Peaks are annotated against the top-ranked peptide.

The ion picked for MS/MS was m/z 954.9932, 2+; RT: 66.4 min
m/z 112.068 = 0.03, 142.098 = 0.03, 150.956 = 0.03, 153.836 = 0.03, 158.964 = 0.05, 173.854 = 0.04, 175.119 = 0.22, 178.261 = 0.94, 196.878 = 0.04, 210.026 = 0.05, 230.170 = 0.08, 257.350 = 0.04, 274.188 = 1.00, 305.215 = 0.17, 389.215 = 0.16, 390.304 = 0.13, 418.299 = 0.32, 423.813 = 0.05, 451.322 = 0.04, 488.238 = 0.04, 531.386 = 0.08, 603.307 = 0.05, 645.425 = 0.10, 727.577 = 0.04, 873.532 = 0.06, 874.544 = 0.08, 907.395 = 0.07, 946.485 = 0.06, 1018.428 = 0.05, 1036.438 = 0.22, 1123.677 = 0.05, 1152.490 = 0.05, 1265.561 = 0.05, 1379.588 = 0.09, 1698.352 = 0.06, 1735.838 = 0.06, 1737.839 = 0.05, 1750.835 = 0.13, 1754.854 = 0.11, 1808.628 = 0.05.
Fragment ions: 175.119 is y1 +R; 274.188 is y2 +V; 389.215 is y3 +D; 603.307 is y5 +VD; 907.395 is y8 +GC[Carbamidomethyl]S; 1036.438 is y9 +E; 418.299 is b1 +[TMTpro]-L; 531.386 is b2 +L; 645.425 is b3 +N; 873.532 is b5 +LD; 1018.428 is y9-H2O; 390.304 is a1; 305.215 is tag ion
Proposed peptide: [TMTpro]-LLNLDEGC[Carbamidomethyl]SVDDVR - 99%
Modified residues: a TMTpro tag on the N-terminus and carbamidomethylation on C8
Elemental formula: C73[13C]7H134N20[15N]2O29S
Calculated mass: 1907.9583 Da
Mass error: +7.1 ppm
Matched intensity: 52%
Cleavages seen: 9 of 13
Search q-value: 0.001
From protein: DnaJ homolog subfamily C member 28 (Dnajc28, Q8VCE1)

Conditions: The origin of the sample is Mus musculus. The digesting enzyme was trypsin. The mass spectrometer used was Orbitrap Fusion Lumos, with HCD as the fragmentation method.